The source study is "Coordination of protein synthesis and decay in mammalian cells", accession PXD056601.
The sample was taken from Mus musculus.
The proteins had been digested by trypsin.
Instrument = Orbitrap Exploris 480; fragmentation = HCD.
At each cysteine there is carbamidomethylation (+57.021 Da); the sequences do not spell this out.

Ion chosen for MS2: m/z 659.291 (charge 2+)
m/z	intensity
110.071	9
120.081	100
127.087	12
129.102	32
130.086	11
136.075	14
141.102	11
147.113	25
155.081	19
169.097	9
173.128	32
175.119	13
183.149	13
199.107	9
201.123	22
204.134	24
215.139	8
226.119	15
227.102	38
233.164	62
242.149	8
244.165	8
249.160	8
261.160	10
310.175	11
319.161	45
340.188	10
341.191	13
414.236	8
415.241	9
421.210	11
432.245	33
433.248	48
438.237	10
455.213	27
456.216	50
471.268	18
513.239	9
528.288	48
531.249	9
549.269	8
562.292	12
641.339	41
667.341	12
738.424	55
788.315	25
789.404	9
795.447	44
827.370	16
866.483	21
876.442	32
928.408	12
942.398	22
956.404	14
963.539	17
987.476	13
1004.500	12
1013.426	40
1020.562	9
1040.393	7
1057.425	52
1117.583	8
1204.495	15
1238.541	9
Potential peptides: {"LFDDCTQQYK": "99%"}
Mods: only the fixed ones | Chemical formula: C57H84N14O20S | Monoisotopic mass: 1316.5707 Da | Intensity explained: 30% | Bonds covered: 8 of 9 | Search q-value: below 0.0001 | Neutral mass: 1316.567 Da | Order not shown by the fragments: T6-Q7
Fragment annotation:
imm. F	120.081
a2	233.164
y8	1057.425
y1-H2O	129.102
y1	147.113
y7	942.398
y6	827.370
y9	1204.495
imm. Y	136.075
y5	667.341
y3-NH3	421.210
y2	310.175
y1-NH3	130.086
b2	261.160
y3	438.237
y4-NH3	549.269
y8-NH3	1040.393